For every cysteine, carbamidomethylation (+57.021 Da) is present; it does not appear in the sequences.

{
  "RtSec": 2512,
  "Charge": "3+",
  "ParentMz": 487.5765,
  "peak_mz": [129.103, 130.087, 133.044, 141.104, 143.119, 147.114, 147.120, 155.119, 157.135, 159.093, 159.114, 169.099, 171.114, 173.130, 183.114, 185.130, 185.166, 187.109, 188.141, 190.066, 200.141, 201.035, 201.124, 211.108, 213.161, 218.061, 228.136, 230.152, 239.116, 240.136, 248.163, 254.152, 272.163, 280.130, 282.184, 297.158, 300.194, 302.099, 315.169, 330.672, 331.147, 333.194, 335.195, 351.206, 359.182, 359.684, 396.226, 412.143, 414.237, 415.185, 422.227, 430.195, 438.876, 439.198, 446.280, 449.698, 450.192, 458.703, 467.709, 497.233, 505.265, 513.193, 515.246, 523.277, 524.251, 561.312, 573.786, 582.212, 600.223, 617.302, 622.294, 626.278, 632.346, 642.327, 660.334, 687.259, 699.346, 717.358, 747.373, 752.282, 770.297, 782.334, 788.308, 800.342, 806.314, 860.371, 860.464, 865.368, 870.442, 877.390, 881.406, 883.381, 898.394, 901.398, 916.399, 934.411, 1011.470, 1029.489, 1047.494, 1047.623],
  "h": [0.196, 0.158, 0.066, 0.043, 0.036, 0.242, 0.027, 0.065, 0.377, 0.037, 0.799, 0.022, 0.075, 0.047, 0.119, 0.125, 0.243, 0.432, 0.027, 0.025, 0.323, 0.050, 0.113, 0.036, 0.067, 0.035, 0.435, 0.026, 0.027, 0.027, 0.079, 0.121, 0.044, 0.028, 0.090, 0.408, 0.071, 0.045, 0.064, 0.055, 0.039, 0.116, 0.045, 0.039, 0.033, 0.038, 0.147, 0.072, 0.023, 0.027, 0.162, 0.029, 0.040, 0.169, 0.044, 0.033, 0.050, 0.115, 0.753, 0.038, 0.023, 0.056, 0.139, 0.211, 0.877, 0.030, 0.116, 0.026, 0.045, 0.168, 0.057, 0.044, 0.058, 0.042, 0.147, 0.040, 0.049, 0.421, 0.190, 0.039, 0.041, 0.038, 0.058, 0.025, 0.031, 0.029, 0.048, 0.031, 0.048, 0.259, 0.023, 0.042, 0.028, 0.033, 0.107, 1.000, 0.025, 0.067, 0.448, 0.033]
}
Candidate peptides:
  [Carbamyl]-ALSVLGCGHTSSTK	fairly high
Modified residues: carbamylation on the N-terminus | Precursor mass error: -0.9 ppm | Share of listed intensity explained: 80% | Bond coverage: 12 of 13 | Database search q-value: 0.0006
Explained peaks: y9 (934.411) | y10++ (524.251) | SV-CO internal (159.114) | y9++ (467.709) | y10 (1047.494) | b2 (228.136) | SV internal (187.109) | y7 (717.358) | b3-H2O (297.158) | a2 (200.141) | y8 (877.390) | VL-CO internal (185.166) | y1 (147.114) | y5 (523.277) | y1-H2O (129.103) | y8++ (439.198) | y12++ (617.302) | y4 (422.227) | y1-NH3 (130.087) | b4-H2O (396.226) | y6 (660.334) | y10-H2O++ (515.246) | LS-H2O internal (183.114) | y11++ (573.786) | y9-H2O++ (458.703) | LS internal (201.124) | y9-H2O (916.399) | LSV-H2O internal (282.184) | y2 (248.163) | LG internal (171.114) | GCGH internal (412.143) | LSV internal (300.194) | y10-H2O (1029.489) | VL internal (213.161) | Imm-C(cam) (133.044) | b3 (315.169) | y6++ (330.672) | y7-H2O (699.346) | LS-CO internal (173.130) | y3 (335.195) | y6-H2O (642.327) | LGC internal (331.147) | y3-H2O++ (159.093) | LG-CO internal (143.119) | GC internal (218.061) | y7++ (359.182) | y8-H2O++ (430.195) | HT internal (239.116) | y2-H2O (230.152) | GC-CO internal (190.066) | b4 (414.237) | y5-H2O (505.265) | SV-H2O internal (169.099)

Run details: Cleavage enzyme: trypsin. The instrument in this experiment was Orbitrap Exploris 480; ions were fragmented by HCD.